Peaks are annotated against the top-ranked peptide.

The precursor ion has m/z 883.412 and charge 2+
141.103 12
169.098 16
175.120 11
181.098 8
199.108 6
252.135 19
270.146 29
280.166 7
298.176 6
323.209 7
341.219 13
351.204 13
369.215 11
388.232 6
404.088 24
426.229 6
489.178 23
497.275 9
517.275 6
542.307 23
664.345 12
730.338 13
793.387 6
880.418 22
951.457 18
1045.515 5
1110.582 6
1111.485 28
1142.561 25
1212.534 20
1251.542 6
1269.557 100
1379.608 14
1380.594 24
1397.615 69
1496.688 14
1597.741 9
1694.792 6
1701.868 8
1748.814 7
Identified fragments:
175.120	y(1)
388.232	y(3)
517.275	y(4)
664.345	y(5)
793.387	y(6)
880.418	y(7)
951.457	y(8)
1111.485	y(9)
1212.534	y(10)
1269.557	y(11)
1397.615	y(12)
1496.688	y(13)
1597.741	y(14)
1694.792	y(15)
169.098	b(2)
270.146	b(3)
369.215	b(4)
497.275	b(5)
1251.542	y(11)-H2O
1379.608	y(12)-H2O
1380.594	y(12)-NH3
252.135	b(3)-H2O
351.204	b(4)-H2O
141.103	a(2)
341.219	a(4)
181.098	internal-PT-H2O
199.108	internal-PT
280.166	internal-PTV-H2O
298.176	internal-PTV
Shortlist:
* APTVQGTC(cam)ASEFENVR	99%
Modifications: carbamidomethylation on C8
Elemental formula: C73H116N22O27S
Theoretical neutral mass: 1764.8101 Da
Species: Streptomyces rimosus
Order not fixed by the main ion series: N14-V15

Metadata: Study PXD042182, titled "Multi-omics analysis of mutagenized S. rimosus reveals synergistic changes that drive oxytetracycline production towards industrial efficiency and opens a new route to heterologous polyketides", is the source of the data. Sample origin: Streptomyces rimosus subsp. rimosus. Recorded for this sample: material: cells. Cleavage enzyme: trypsin. Data acquired on Q Exactive HF. These are deconvoluted peaks, so an ion of higher charge, the precursor included, can appear at its 1+ m/z.